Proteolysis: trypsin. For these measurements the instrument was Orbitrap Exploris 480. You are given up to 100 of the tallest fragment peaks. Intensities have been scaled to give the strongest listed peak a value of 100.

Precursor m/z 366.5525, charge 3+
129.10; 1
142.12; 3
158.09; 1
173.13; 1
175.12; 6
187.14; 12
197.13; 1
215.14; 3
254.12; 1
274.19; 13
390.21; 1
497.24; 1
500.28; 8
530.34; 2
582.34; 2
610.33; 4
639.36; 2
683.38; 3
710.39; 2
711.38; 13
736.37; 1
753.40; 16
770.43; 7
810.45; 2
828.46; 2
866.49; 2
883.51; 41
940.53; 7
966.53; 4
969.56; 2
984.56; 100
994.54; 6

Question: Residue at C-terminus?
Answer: R, that is, arginine.

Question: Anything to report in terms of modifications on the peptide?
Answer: Nope.

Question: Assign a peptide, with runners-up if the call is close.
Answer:
1. ITINRPEVR: confident

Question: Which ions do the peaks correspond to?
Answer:
175.12 y1 +R
274.19 y2 +V
500.28 y4 +PE
770.43 y6 +NR
883.51 y7 +I
984.56 y8 +T
215.14 b2 +IT
158.09 y1-NH3
639.36 y5-NH3
753.40 y6-NH3
866.49 y7-NH3
197.13 b2-H2O
187.14 a2
497.24 int NRPE

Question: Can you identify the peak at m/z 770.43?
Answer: m/z 770.43 is labelled y6, which refers to the last 6 residues (NRPEVR), charge 1+.